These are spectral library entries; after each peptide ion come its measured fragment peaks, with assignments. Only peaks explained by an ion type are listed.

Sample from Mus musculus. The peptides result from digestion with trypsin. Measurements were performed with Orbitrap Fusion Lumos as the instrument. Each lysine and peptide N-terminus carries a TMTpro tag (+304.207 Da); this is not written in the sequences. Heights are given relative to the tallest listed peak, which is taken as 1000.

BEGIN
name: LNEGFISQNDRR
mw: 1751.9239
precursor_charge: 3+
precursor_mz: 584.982
# mz  rel. int.  annotation
112.087  80  immonium R-NH3
120.081  283  immonium F
158.092  63  y1-NH3
175.119  614  y1
244.093  43  internal NE
272.135  40  y4-NH3^2
305.214  174  tag ion
313.209  68  y2-H2O
331.220  1000  y2
388.194  58  y6^2
418.298  205  b1
444.735  40  y7^2
532.340  204  b2
543.262  70  y4-NH3
633.388  36  a3
661.382  99  b3
671.322  73  y5-NH3
718.403  446  b4
757.368  69  y6-H2O
758.352  352  y6-NH3
775.380  61  y6
837.475  123  a5
865.470  330  b5
871.435  147  y7-NH3
978.549  60  b6
1018.501  47  y8-NH3
1075.524  92  y9-NH3
1092.552  175  y9
1318.605  92  y11-NH3
1335.642  56  y11
1422.705  122  b10
END
Estimated probability: 99%

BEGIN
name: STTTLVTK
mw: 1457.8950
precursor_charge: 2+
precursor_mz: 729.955
# mz  rel. int.  annotation
305.213  518  tag ion
392.245  165  b1
451.318  961  y1
493.291  193  b2
552.366  762  y2
594.339  313  b3
651.433  496  y3
695.388  632  b4
720.946  205  parent-H2O^2
764.518  279  y4
790.462  229  b5-H2O
808.471  651  b5
865.564  229  y5
907.539  1000  b6
1008.591  308  b7
END
Estimated probability: 99%

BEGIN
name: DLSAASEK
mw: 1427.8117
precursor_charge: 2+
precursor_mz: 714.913
# mz  rel. int.  annotation
305.213  435  tag ion
420.241  1000  b1
451.319  664  y1
505.330  142  a2
533.325  319  b2
580.362  243  y2
592.362  73  a3
602.345  66  b3-H2O
620.356  524  b3
667.394  519  y3
673.383  82  b4-H2O
734.433  73  a5
738.431  399  y4
762.431  629  b5
809.469  226  y5
831.454  90  b6-H2O
849.461  308  b6
878.490  53  y6-H2O
896.500  325  y6
950.508  68  a7
960.496  82  b7-H2O
978.505  312  b7
1009.583  332  y7
END
Estimated probability: 99%